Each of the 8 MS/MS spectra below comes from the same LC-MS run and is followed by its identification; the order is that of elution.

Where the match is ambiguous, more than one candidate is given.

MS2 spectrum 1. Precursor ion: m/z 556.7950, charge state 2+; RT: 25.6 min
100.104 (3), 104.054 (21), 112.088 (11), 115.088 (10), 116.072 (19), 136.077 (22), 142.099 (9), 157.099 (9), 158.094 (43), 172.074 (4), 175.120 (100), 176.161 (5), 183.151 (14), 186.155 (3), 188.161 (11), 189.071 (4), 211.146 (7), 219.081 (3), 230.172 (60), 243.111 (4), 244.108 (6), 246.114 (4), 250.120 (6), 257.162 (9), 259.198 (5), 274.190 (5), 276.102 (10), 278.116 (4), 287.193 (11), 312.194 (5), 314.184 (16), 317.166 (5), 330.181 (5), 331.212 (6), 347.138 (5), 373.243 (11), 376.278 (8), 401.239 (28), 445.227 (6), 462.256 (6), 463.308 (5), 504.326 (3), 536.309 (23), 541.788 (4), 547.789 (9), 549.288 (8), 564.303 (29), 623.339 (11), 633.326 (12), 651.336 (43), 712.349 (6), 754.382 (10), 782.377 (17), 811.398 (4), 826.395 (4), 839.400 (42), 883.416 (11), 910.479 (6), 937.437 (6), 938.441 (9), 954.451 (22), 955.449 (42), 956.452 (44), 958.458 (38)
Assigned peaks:
m/z 175.120: y1
m/z 274.190: y2
m/z 331.212: y3
m/z 462.256: y4
m/z 549.288: y5
m/z 712.349: y6
m/z 826.395: y7
m/z 287.193: b1
m/z 401.239: b2
m/z 564.303: b3
m/z 651.336: b4
m/z 782.377: b5
m/z 839.400: b6
m/z 158.094: y1-NH3
m/z 257.162: y2-NH3
m/z 314.184: y3-NH3
m/z 445.227: y4-NH3
m/z 633.326: b4-H2O
m/z 259.198: a1
m/z 373.243: a2
m/z 536.309: a3
m/z 623.339: a4
m/z 754.382: a5
m/z 547.789: precursor-H2O^2
m/z 157.099: int. GV
m/z 189.071: int. MG
m/z 219.081: int. SM
m/z 250.120: int. NY-CO
m/z 276.102: int. SMG
m/z 278.116: int. NY
m/z 104.054: Imm-M
m/z 112.088: Imm-R-NH3
m/z 136.077: Imm-Y
m/z 230.172: tag ion
Match: (tmt)-GNYSMGVR
Certainty: 99%
Modified residues: a TMT 6/10/11-plex tag on the N-terminus | Elemental formula: C44[13C]4H78N13[15N]O14S

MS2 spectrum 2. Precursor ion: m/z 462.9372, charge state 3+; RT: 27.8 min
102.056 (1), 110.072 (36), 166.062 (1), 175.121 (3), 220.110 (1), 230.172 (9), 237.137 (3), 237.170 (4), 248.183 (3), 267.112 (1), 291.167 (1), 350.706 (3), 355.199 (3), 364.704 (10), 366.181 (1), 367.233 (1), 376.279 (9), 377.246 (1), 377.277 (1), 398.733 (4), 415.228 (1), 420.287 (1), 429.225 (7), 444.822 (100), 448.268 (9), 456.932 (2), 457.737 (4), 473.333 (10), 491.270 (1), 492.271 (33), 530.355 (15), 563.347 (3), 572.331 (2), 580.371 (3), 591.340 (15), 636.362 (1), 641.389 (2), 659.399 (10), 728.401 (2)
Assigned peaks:
m/z 376.279: y1
m/z 473.333: y2
m/z 237.170: y2^2
m/z 530.355: y3
m/z 659.399: y4
m/z 398.733: y5^2
m/z 448.268: y6^2
m/z 377.246: b1
m/z 492.271: b2
m/z 591.340: b3
m/z 728.401: b4
m/z 364.704: b4^2
m/z 429.225: b5^2
m/z 457.737: b6^2
m/z 641.389: y4-H2O
m/z 563.347: a3
m/z 456.932: precursor-H2O^3
m/z 237.137: int. VH
m/z 267.112: int. HE
m/z 366.181: int. VHE
m/z 102.056: Imm-E
m/z 110.072: Imm-H
m/z 230.172: tag ion
Match: (tmt)-FDVHEGPK(tmt)
Certainty: 99%
Modified residues: a TMT 6/10/11-plex tag on the N-terminus and a TMT 6/10/11-plex tag on K8 | Elemental formula: C58[13C]8H101N13[15N]2O17

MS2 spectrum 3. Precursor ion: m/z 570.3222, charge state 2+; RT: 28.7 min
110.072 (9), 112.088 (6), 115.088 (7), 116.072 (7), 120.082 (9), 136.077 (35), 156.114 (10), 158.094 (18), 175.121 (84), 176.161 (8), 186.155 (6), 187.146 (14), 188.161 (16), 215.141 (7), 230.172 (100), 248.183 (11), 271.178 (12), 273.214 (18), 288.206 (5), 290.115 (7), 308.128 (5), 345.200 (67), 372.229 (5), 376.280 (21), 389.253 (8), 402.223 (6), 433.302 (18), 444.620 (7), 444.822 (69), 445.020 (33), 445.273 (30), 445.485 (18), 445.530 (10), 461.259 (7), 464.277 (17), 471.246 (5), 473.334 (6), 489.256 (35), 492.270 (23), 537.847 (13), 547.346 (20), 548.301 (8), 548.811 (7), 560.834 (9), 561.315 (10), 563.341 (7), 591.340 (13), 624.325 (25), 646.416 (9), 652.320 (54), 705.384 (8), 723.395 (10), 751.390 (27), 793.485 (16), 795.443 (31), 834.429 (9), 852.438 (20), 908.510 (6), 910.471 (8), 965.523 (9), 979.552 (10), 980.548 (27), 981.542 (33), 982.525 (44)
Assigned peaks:
m/z 175.121: y1
m/z 288.206: y2
m/z 389.253: y3
m/z 795.443: y7
m/z 345.200: b1
m/z 402.223: b2
m/z 489.256: b3
m/z 652.320: b4
m/z 751.390: b5
m/z 852.438: b6
m/z 965.523: b7
m/z 158.094: y1-NH3
m/z 271.178: y2-NH3
m/z 372.229: y3-NH3
m/z 471.246: b3-H2O
m/z 834.429: b6-H2O
m/z 461.259: a3
m/z 624.325: a4
m/z 723.395: a5
m/z 561.315: precursor-H2O^2
m/z 290.115: int. GSY-H2O
m/z 308.128: int. GSY
m/z 112.088: Imm-R-NH3
m/z 136.077: Imm-Y
m/z 230.172: tag ion
Match: (tmt)-DGSYVTLR
Certainty: 99%
Modified residues: a TMT 6/10/11-plex tag on the N-terminus | Elemental formula: C47[13C]4H83N12[15N]O16

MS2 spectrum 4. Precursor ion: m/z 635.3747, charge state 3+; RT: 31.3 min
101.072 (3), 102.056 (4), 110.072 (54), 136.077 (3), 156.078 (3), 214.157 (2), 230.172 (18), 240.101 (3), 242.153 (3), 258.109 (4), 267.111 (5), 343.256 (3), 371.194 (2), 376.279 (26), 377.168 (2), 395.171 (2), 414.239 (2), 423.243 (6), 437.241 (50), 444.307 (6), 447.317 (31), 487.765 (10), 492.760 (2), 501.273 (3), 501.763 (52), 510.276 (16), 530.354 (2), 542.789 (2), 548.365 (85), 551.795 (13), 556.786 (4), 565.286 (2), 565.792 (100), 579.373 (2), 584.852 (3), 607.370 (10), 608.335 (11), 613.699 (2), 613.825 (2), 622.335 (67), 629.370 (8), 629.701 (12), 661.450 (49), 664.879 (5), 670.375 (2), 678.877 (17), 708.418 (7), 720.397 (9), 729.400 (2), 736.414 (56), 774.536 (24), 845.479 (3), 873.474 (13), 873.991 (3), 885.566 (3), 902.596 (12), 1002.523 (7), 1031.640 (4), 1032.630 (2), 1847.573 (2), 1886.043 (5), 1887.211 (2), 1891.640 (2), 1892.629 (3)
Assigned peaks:
m/z 376.279: y1
m/z 447.317: y2
m/z 548.365: y3
m/z 661.450: y4
m/z 774.536: y5
m/z 902.596: y6
m/z 1031.640: y7
m/z 584.852: y8^2
m/z 343.256: b1
m/z 444.307: b2
m/z 607.370: b3
m/z 736.414: b4
m/z 873.474: b5
m/z 437.241: b5^2
m/z 1002.523: b6
m/z 501.763: b6^2
m/z 565.792: b7^2
m/z 622.335: b8^2
m/z 678.877: b9^2
m/z 729.400: b10^2
m/z 530.354: y3-H2O
m/z 885.566: y6-NH3
m/z 492.760: b6-H2O^2
m/z 556.786: b7-H2O^2
m/z 613.825: b8-NH3^2
m/z 720.397: b10-H2O^2
m/z 579.373: a3
m/z 708.418: a4
m/z 845.479: a5
m/z 629.370: precursor-H2O^3
m/z 629.701: precursor-NH3^3
m/z 214.157: int. QL-CO
m/z 240.101: int. EQ-H2O
m/z 242.153: int. QL
m/z 258.109: int. EQ
m/z 267.111: int. EH
m/z 371.194: int. EQL
m/z 395.171: int. HEQ
m/z 101.072: Imm-Q
m/z 102.056: Imm-E
m/z 110.072: Imm-H
m/z 136.077: Imm-Y
m/z 230.172: tag ion
Match: (tmt)-LTYEHEQLITAK(tmt)
Certainty: 99%
Modified residues: a TMT 6/10/11-plex tag on the N-terminus and a TMT 6/10/11-plex tag on K12 | Elemental formula: C81[13C]8H144N18[15N]2O25

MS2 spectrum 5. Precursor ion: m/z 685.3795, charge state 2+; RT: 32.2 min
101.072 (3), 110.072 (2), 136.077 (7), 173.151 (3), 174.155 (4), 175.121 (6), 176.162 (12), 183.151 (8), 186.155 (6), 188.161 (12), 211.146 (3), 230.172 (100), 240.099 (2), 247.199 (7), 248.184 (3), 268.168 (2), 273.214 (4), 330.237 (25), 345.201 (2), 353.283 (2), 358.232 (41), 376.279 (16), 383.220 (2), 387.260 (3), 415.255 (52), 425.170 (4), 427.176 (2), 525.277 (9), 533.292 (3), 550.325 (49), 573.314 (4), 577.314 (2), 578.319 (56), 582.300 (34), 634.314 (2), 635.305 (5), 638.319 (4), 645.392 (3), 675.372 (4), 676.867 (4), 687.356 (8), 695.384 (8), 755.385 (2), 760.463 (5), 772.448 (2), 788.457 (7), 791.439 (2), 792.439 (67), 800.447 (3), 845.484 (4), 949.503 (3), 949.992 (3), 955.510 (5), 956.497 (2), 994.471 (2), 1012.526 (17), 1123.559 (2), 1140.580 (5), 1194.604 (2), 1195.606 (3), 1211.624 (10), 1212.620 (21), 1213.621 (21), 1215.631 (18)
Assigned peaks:
m/z 376.279: y1
m/z 525.277: y2
m/z 582.300: y3
m/z 695.384: y4
m/z 792.439: y5
m/z 955.510: y6
m/z 1012.526: y7
m/z 358.232: b1
m/z 415.255: b2
m/z 578.319: b3
m/z 675.372: b4
m/z 788.457: b5
m/z 845.484: b6
m/z 994.471: b7
m/z 330.237: a1
m/z 387.260: a2
m/z 550.325: a3
m/z 760.463: a5
m/z 676.867: precursor-NH3^2
m/z 183.151: int. PI-CO
m/z 211.146: int. PI
m/z 268.168: int. PIG
m/z 101.072: Imm-Q
m/z 136.077: Imm-Y
m/z 230.172: tag ion
Match: [+229.1629]-QGYPIGC[+45.9877]K[+229.1629]
Certainty: 90%

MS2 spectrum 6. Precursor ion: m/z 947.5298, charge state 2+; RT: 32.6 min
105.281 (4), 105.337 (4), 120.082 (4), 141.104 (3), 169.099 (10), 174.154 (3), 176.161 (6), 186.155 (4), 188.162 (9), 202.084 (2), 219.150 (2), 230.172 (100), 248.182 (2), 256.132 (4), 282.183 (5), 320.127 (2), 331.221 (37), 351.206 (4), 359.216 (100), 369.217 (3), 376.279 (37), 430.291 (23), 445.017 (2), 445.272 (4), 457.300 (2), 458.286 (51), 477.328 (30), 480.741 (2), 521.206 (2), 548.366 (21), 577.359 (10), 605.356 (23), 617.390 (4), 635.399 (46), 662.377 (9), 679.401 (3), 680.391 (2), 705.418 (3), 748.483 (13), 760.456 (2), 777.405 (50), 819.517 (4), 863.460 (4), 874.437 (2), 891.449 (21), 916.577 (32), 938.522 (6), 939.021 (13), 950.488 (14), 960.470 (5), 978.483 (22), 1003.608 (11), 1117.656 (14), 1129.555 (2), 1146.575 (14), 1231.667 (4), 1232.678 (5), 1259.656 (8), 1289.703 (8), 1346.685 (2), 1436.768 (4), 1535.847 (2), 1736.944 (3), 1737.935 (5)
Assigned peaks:
m/z 376.279: y1
m/z 477.328: y2
m/z 548.366: y3
m/z 635.399: y4
m/z 748.483: y5
m/z 819.517: y6
m/z 916.577: y7
m/z 1003.608: y8
m/z 1117.656: y9
m/z 1232.678: y10
m/z 1289.703: y11
m/z 1436.768: y12
m/z 1535.847: y13
m/z 359.216: b1
m/z 458.286: b2
m/z 605.356: b3
m/z 662.377: b4
m/z 777.405: b5
m/z 891.449: b6
m/z 978.483: b7
m/z 1146.575: b9
m/z 1259.656: b10
m/z 1346.685: b11
m/z 617.390: y4-H2O
m/z 960.470: b7-H2O
m/z 1129.555: b9-NH3
m/z 331.221: a1
m/z 430.291: a2
m/z 577.359: a3
m/z 863.460: a6
m/z 950.488: a7
m/z 1231.667: a10
m/z 938.522: precursor-H2O^2
m/z 939.021: precursor-NH3^2
m/z 141.104: int. PA-CO
m/z 169.099: int. PA
m/z 202.084: int. NS
m/z 256.132: int. SPA
m/z 282.183: int. PAI
m/z 320.127: int. FGD
m/z 369.217: int. SPAI
m/z 120.082: Imm-F
m/z 230.172: tag ion
Match: (tmt)-EVFGDNSPAISATK(tmt)
Certainty: 99%
Modified residues: a TMT 6/10/11-plex tag on the N-terminus and a TMT 6/10/11-plex tag on K14 | Elemental formula: C78[13C]8H138N18[15N]2O27

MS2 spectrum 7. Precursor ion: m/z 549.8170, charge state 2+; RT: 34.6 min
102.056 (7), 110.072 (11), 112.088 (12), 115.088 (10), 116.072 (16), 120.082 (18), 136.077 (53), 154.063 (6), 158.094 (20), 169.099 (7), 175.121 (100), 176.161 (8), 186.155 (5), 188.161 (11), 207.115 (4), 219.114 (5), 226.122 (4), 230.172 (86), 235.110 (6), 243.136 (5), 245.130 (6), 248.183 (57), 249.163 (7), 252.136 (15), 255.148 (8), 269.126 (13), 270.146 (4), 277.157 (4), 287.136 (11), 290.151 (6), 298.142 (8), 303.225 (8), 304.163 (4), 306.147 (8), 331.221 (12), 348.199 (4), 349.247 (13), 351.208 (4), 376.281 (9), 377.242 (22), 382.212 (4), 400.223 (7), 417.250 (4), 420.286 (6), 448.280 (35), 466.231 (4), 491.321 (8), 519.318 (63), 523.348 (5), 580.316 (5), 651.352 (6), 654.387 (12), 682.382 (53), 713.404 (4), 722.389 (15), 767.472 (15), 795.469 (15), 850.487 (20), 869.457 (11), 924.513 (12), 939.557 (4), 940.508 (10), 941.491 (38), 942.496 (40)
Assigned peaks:
m/z 175.121: y1
m/z 304.163: y2
m/z 417.250: y3
m/z 580.316: y4
m/z 651.352: y5
m/z 722.389: y6
m/z 377.242: b1
m/z 448.280: b2
m/z 519.318: b3
m/z 682.382: b4
m/z 795.469: b5
m/z 924.513: b6
m/z 158.094: y1-NH3
m/z 287.136: y2-NH3
m/z 400.223: y3-NH3
m/z 349.247: a1
m/z 420.286: a2
m/z 491.321: a3
m/z 654.387: a4
m/z 767.472: a5
m/z 207.115: int. AY-CO
m/z 235.110: int. AY
m/z 243.136: int. LE
m/z 249.163: int. YL-CO
m/z 277.157: int. YL
m/z 306.147: int. AAY
m/z 102.056: Imm-E
m/z 112.088: Imm-R-NH3
m/z 120.082: Imm-F
m/z 136.077: Imm-Y
m/z 230.172: tag ion
Match: (tmt)-FAAYLER
Certainty: 99%
Modified residues: a TMT 6/10/11-plex tag on the N-terminus | Elemental formula: C49[13C]4H80N11[15N]O13

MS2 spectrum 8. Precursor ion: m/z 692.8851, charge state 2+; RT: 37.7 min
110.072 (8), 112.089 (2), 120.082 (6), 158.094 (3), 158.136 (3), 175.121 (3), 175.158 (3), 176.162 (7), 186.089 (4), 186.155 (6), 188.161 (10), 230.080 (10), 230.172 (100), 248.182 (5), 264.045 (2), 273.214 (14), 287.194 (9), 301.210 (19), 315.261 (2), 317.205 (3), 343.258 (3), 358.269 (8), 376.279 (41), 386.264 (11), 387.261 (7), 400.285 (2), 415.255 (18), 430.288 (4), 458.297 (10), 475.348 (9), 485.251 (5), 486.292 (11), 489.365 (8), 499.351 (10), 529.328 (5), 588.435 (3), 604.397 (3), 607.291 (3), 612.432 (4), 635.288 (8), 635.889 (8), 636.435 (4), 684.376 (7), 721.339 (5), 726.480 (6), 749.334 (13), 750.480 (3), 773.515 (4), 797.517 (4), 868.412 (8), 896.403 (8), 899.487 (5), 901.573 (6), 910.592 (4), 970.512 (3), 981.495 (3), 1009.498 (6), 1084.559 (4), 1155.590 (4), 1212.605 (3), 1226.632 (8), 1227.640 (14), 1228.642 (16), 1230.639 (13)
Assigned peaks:
m/z 376.279: y1
m/z 489.365: y2
m/z 636.435: y3
m/z 750.480: y4
m/z 970.512: y6
m/z 1084.559: y7
m/z 301.210: b1
m/z 415.255: b2
m/z 486.292: b3
m/z 635.288: b4
m/z 749.334: b5
m/z 896.403: b6
m/z 1009.498: b7
m/z 358.269: y1-H2O
m/z 273.214: a1
m/z 387.261: a2
m/z 458.297: a3
m/z 607.291: a4
m/z 721.339: a5
m/z 868.412: a6
m/z 981.495: a7
m/z 684.376: precursor-NH3^2
m/z 120.082: Imm-F
m/z 230.172: tag ion
Match: [+229.1629]-ANAC[+45.9877]NFLK[+229.1629]
Certainty: 90%

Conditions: A single TMT-labelled proteomics run of an Erwinia sample, apparently testing acquisition settings (Top10 HCD, isolation width 2, stepped collision energy 45, 60 min gradient). Enzyme used for proteolysis: trypsin. Fragmented by HCD.